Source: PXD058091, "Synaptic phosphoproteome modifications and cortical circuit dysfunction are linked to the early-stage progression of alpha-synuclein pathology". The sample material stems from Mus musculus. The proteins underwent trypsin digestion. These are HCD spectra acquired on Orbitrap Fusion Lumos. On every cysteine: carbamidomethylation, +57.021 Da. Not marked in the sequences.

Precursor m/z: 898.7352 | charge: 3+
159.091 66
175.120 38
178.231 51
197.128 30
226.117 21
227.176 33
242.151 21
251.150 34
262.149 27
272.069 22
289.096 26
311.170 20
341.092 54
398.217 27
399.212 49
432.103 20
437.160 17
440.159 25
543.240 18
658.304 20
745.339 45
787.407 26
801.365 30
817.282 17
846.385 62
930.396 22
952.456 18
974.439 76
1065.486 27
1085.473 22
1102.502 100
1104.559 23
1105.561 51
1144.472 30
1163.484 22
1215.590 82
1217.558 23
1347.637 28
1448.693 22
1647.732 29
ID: QCCVGTELVDWMIQQTSCVHSR
Reliability: near certain
Precursor error: +0.7 ppm | Matched intensity: 58% | Bonds covered: 11 of 21 | From protein: Rap guanine nucleotide exchange factor 4 (Rapgef4, Q9EQZ6) | Organism: Mus musculus | Neutral mass: 2693.184 Da | Order taken from the database: Q1-C2, C3-V9, D10-M12, C18-V19
Fragment assignments: W immonium = 159.091, y1 = 175.120, internal IQ = 242.151, y2 = 262.149, b2-NH3 = 272.069, b2 = 289.096, y3 = 399.212, b3-NH3 = 432.103, y9-NH3++ = 543.240, y5 = 658.304, y6 = 745.339, b7-H2O = 817.282, y7 = 846.385, y8 = 974.439, y18-NH3++ = 1065.486, y9-NH3 = 1085.473, y9 = 1102.502, b10-H2O = 1144.472, y10 = 1215.590, y13 = 1647.732